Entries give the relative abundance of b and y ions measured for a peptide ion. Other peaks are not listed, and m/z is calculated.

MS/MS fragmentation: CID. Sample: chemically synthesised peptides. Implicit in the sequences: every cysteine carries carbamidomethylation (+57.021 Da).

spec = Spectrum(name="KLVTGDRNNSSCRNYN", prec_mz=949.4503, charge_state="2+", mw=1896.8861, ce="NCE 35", mass=np.array([341.255, 442.302, 442.751, 566.268, 614.351, 642.779, 700.292, 728.803, 744.870, 770.452, 801.892, 813.331, 828.861, 883.424, 884.495, 885.403, 998.538, 1014.406, 1128.449, 1284.550, 1332.632, 1399.577]), rel=np.array([3, 15, 4, 19, 47, 83, 14, 22, 54, 18, 52, 4, 22, 59, 44, 35, 27, 11, 9, 100, 5, 7]), label=["b3", "b4", "b8(2+)", "y4", "b6", "y10(2+)", "y11(2+)", "y12(2+)", "b13(2+)", "b7", "b14(2+)", "y6", "y14(2+)", "b15(2+)", "b8", "y15(2+)", "b9", "y8", "y9", "y10", "b12", "y11"])

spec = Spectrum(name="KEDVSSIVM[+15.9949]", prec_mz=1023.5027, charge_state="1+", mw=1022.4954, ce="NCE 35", mass=np.array([373.172, 378.206, 465.238, 472.240, 552.270, 559.272, 646.304, 651.338, 759.388, 766.365, 858.457, 895.408]), rel=np.array([2, 1, 1, 7, 2, 7, 6, 3, 60, 2, 100, 4]), label=["b3", "y3", "y4", "b4", "y5", "b5", "b6", "y6", "b7", "y7", "b8", "y8"])

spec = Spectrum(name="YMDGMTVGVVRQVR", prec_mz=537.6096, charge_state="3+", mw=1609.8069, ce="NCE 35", mass=np.array([175.119, 274.187, 295.111, 329.211, 378.746, 402.246, 407.256, 410.138, 456.791, 467.159, 507.314, 558.347, 572.835, 598.200, 601.345, 605.291, 657.415, 658.859, 669.321, 699.248, 718.855, 724.379, 756.484, 798.316, 813.505, 855.338, 912.574, 954.406, 1013.621, 1053.474]), rel=np.array([2, 1, 13, 1, 1, 1, 5, 5, 3, 2, 10, 1, 5, 1, 14, 1, 2, 100, 2, 1, 5, 17, 1, 1, 1, 1, 1, 1, 1, 1]), label=["y1", "y2", "b2", "y5(2+)", "y6(2+)", "y3", "y7(2+)", "b3", "y8(2+)", "b4", "y9(2+)", "y4", "y10(2+)", "b5", "y11(2+)", "b11(2+)", "y5", "y12(2+)", "b12(2+)", "b6", "b13(2+)", "y13(2+)", "y6", "b7", "y7", "b8", "y8", "b9", "y9", "b10"])

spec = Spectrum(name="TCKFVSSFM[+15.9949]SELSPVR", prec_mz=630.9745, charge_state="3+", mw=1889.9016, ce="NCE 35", mass=np.array([186.124, 262.086, 269.128, 274.187, 286.182, 362.178, 371.240, 390.181, 394.219, 458.272, 467.737, 479.229, 537.249, 541.271, 552.746, 571.356, 584.787, 596.262, 636.317, 660.784, 700.399, 717.326, 723.349, 760.842, 787.431, 809.368, 810.381, 815.419, 858.902, 895.434, 934.466, 957.450, 1081.535, 1104.485, 1168.567, 1255.599, 1320.560, 1501.736, 1520.676]), rel=np.array([1, 6, 4, 1, 1, 1, 37, 10, 2, 100, 24, 8, 7, 22, 57, 81, 12, 11, 17, 49, 20, 47, 15, 20, 51, 1, 7, 26, 16, 4, 13, 14, 1, 8, 1, 1, 1, 1, 1]), label=["y3(2+)", "b2", "b4(2+)", "y2", "y5(2+)", "b6(2+)", "y3", "b3", "y7(2+)", "y4", "y8(2+)", "b8(2+)", "b4", "y9(2+)", "b9(2+)", "y5", "y10(2+)", "b10(2+)", "b5", "b11(2+)", "y6", "b12(2+)", "b6", "b13(2+)", "y7", "b14(2+)", "b7", "y14(2+)", "b15(2+)", "y15(2+)", "y8", "b8", "y9", "b9", "y10", "y11", "b11", "y13", "b13"])

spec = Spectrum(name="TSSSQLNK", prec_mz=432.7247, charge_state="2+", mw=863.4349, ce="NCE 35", mass=np.array([189.087, 261.156, 276.119, 295.169, 338.685, 374.240, 491.210, 502.298, 589.330, 604.294, 676.362, 718.337, 763.394]), rel=np.array([50, 20, 17, 12, 28, 25, 35, 24, 19, 19, 100, 10, 4]), label=["b2", "y2", "b3", "y5(2+)", "y6(2+)", "y3", "b5", "y4", "y5", "b6", "y6", "b7", "y7"])